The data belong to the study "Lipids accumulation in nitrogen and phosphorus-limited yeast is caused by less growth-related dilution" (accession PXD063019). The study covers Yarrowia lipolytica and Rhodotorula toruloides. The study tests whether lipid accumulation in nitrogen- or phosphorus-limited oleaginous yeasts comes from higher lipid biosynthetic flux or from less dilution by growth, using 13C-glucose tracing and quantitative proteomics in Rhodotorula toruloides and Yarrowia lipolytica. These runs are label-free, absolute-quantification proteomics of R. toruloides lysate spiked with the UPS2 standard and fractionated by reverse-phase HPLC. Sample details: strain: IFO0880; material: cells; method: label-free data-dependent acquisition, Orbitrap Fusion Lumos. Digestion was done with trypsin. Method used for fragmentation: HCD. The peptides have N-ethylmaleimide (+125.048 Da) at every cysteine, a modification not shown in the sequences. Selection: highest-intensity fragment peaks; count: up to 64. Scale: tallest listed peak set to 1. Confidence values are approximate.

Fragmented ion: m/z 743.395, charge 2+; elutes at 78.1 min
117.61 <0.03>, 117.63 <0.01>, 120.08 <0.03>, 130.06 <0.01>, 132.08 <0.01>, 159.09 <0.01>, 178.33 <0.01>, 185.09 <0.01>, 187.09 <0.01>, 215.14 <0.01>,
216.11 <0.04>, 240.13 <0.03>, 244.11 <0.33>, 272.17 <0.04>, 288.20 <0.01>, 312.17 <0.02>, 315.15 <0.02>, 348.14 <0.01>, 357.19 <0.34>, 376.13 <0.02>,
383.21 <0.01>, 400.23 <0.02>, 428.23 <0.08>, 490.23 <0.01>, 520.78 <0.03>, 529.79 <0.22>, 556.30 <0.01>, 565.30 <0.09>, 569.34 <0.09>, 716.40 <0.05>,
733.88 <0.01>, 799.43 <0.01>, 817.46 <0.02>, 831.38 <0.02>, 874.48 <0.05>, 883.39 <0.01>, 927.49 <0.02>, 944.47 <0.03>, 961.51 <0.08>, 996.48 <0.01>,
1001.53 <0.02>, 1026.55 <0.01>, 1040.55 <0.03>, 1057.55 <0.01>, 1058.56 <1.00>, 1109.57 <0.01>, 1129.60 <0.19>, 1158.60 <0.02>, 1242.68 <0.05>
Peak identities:
- 272.17: y2
- 569.34: y5
- 716.40: y6
- 817.46: y7
- 874.48: y8
- 961.51: y9
- 1058.56: y10
- 529.79: y10++
- 1129.60: y11
- 565.30: y11++
- 1242.68: y12
- 244.11: b2
- 357.19: b3
- 428.23: b4
- 1040.55: y10-H2O
- 520.78: y10-H2O++
- 556.30: y11-H2O++
- 216.11: a2
- 400.23: a4
- 185.09: internal PS
- 490.23: internal PSGTF
- 120.08: immonium F
- 159.09: immonium W
Rank 1: GWLAPSGTFPSLPR
Probability: 0.99
Modifications: none | Molecular formula: C70H104N18O18 | Observed mass: 1484.775 Da | Order taken from the database: G1-W2, P10-L12, P13-R14